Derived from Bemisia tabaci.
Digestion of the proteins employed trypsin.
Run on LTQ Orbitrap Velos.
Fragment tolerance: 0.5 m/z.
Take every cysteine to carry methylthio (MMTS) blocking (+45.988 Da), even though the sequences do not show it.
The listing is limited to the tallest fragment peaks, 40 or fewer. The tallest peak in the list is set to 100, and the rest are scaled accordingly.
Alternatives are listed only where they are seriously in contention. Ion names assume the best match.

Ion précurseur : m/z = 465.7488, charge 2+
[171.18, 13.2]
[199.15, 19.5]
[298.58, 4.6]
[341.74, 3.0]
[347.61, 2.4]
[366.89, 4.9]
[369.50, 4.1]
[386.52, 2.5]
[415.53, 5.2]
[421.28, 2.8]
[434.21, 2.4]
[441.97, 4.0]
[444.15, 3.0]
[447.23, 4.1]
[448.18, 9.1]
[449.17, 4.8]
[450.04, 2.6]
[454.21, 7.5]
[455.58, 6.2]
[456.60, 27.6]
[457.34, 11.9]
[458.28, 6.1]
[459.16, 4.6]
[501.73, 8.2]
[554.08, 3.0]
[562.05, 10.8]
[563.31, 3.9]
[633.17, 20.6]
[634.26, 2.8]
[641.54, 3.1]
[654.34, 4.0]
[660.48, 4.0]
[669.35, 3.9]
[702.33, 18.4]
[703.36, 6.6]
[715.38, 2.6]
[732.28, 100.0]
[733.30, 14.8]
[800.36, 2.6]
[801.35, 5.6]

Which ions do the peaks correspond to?
| m/z | ion |
|---|---|
| 171.18 | a2 |
| 199.15 | b2 |
| 448.18 | y4 |
| 456.60 | parent-18^2 |
| 562.05 | y5 |
| 633.17 | y6 |
| 634.26 | y6 iso1 |
| 669.35 | b7 |
| 715.38 | y7-17 |
| 732.28 | y7 |
| 733.30 | y7 iso1 |

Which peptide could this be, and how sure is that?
{"VVVANADDK": "almost certain, 99%"}

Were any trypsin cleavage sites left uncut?
None.

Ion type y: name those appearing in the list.
y4, y5, y6 and y7.

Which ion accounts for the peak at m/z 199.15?
The signal at m/z 199.15 is annotated b2: the first 2 residues (VV), charge 1+.